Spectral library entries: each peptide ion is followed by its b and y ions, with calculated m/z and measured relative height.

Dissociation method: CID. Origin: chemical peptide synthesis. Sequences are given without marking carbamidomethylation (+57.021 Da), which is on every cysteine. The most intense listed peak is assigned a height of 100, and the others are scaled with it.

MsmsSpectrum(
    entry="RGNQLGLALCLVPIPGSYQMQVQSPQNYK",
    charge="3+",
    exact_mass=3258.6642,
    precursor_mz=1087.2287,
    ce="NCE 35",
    mass=[405.733, 424.219, 462.275, 542.290, 552.278, 569.315, 598.832, 626.337, 648.366, 649.330, 675.827, 696.893, 736.362, 739.421, 753.435, 757.359, 800.875, 810.458, 829.386, 830.472, 864.421, 873.988, 877.912, 923.542, 934.454, 955.519, 963.489, 982.980, 1019.549, 1032.515, 1149.098, 1169.072, 1196.657, 1198.632, 1222.589, 1225.614, 1261.133, 1262.662, 1295.725, 1306.178, 1317.675, 1346.185, 1350.647, 1354.704, 1392.778, 1402.727, 1418.734, 1466.757, 1475.755, 1505.862, 1513.710, 1557.287, 1600.742, 1602.915, 1754.817, 1964.953],
    intensity=[1, 2, 1, 5, 1, 2, 9, 4, 13, 16, 1, 8, 19, 6, 7, 1, 2, 6, 1, 5, 14, 4, 100, 10, 5, 7, 12, 100, 6, 15, 5, 2, 11, 23, 4, 6, 5, 17, 60, 13, 8, 3, 7, 2, 2, 2, 6, 2, 3, 33, 2, 2, 1, 2, 16, 13],
    annotation=["b8(2+)", "y3", "b9(2+)", "b10(2+)", "y4", "b5", "b11(2+)", "b6", "b12(2+)", "y5", "y11(2+)", "b13(2+)", "y6", "b7", "b14(2+)", "y12(2+)", "y13(2+)", "b8", "y14(2+)", "b16(2+)", "y7", "b17(2+)", "y15(2+)", "b9", "y16(2+)", "b18(2+)", "y8", "y17(2+)", "b19(2+)", "y18(2+)", "b21(2+)", "y20(2+)", "b11", "b22(2+)", "y10", "y21(2+)", "y22(2+)", "b23(2+)", "b12", "b24(2+)", "y23(2+)", "y24(2+)", "y11", "b25(2+)", "b13", "y25(2+)", "b26(2+)", "y26(2+)", "b27(2+)", "b14", "y12", "b28(2+)", "y13", "b15", "y15", "y17"]
)

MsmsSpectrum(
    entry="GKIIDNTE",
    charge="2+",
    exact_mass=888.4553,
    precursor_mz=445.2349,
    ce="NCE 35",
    mass=[148.060, 186.124, 249.108, 299.208, 363.151, 371.708, 412.292, 416.724, 478.178, 527.319, 591.262, 641.362, 704.346, 742.409],
    intensity=[9, 8, 18, 6, 13, 5, 100, 3, 63, 15, 10, 9, 9, 23],
    annotation=["y1", "b2", "y2", "b3", "y3", "b7(2+)", "b4", "y7(2+)", "y4", "b5", "y5", "b6", "y6", "b7"]
)

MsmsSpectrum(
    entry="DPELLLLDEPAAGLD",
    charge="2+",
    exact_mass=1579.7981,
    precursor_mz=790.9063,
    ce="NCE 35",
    mass=[247.129, 304.150, 342.130, 375.187, 455.214, 543.277, 568.298, 672.320, 681.382, 794.466, 900.431, 909.493, 1013.515, 1038.535, 1126.599, 1135.588, 1206.625, 1239.683, 1277.662, 1334.684],
    intensity=[6, 10, 6, 10, 13, 85, 44, 35, 100, 10, 87, 40, 37, 69, 12, 4, 19, 4, 42, 79],
    annotation=["y2", "y3", "b3", "y4", "b4", "y6", "b5", "y7", "b6", "b7", "y9", "b8", "y10", "b9", "y11", "b10", "b11", "y12", "b12", "b13"]
)

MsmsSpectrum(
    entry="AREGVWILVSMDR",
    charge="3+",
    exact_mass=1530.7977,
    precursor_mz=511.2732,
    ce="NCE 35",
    mass=[175.119, 211.097, 228.146, 290.146, 304.147, 350.182, 357.188, 360.689, 406.724, 414.210, 417.231, 421.186, 463.266, 508.218, 556.317, 607.287, 621.837, 652.837, 679.350, 699.357, 720.371, 812.441, 833.455, 925.525],
    intensity=[17, 2, 3, 11, 11, 4, 3, 15, 51, 2, 8, 53, 100, 3, 48, 88, 14, 2, 5, 11, 24, 26, 1, 17],
    annotation=["y1", "y3(2+)", "b2", "y2", "y5(2+)", "b6(2+)", "b3", "y6(2+)", "b7(2+)", "b4", "y7(2+)", "y3", "b8(2+)", "y4", "b10(2+)", "y5", "b11(2+)", "y11(2+)", "b12(2+)", "b6", "y6", "b7", "y7", "b8"]
)

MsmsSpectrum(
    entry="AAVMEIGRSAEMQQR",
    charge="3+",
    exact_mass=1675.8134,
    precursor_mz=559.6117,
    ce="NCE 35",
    mass=[175.119, 242.150, 281.642, 303.178, 346.163, 373.190, 381.682, 414.723, 425.198, 431.236, 458.239, 493.758, 502.233, 503.248, 531.759, 588.301, 615.317, 623.800, 652.822, 672.339, 687.829, 691.319, 718.343, 751.858, 762.356, 767.877, 803.395, 828.440, 849.388, 915.472, 986.509, 1115.551],
    intensity=[4, 13, 2, 12, 7, 9, 3, 15, 2, 18, 10, 36, 18, 12, 40, 34, 14, 13, 65, 6, 10, 47, 100, 8, 5, 63, 3, 4, 8, 4, 7, 5],
    annotation=["y1", "b3", "y4(2+)", "y2", "y5(2+)", "b4", "y6(2+)", "b8(2+)", "y7(2+)", "y3", "b9(2+)", "b10(2+)", "b5", "y8(2+)", "y9(2+)", "y10(2+)", "b6", "b12(2+)", "y11(2+)", "b7", "b13(2+)", "y5", "y12(2+)", "b14(2+)", "y6", "y13(2+)", "y14(2+)", "b8", "y7", "b9", "b10", "b11"]
)